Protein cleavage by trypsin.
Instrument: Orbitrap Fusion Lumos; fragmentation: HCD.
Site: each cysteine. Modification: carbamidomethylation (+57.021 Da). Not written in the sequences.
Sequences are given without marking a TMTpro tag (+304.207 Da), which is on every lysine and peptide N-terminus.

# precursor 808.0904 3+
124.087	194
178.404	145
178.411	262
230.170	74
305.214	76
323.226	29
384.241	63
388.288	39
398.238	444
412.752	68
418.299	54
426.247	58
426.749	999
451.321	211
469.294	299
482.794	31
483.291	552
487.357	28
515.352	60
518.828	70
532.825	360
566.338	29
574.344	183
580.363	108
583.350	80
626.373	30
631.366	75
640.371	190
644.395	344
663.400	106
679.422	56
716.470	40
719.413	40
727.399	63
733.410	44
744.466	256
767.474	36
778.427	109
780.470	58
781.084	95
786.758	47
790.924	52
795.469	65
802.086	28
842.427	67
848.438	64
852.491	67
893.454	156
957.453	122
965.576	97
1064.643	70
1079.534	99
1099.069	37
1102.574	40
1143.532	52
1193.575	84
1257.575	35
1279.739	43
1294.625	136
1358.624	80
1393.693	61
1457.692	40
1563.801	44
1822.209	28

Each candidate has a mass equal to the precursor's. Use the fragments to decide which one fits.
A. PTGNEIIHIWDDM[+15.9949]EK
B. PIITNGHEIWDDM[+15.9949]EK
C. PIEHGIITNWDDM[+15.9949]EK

Best fit: C

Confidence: secure
What each peak is: b7^2 (532.825); b3 (644.395); y1 (451.321); b9^2 (640.371); b8-H2O^2 (574.344); y5-CH4SO (893.454); y8-CH4SO (1294.625); y5 (957.453); y4-CH4SO (778.427); y2 (580.363); y3-CH4SO (663.400); y6-CH4SO (1079.534); y7-CH4SO (1193.575); b8^2 (583.350); y8 (1358.624); intact tag (305.214); b9-H2O^2 (631.366); b7 (1064.643); y4 (842.427); b12^2 (848.438); y3 (727.399); b2 (515.352); b11^2 (790.924); y6 (1143.532); p-CH4SO^3 (786.758); b10^2 (733.410); b11-NH3 (1563.801); b9 (1279.739); y7 (1257.575); p-H2O^3 (802.086); a2 (487.357)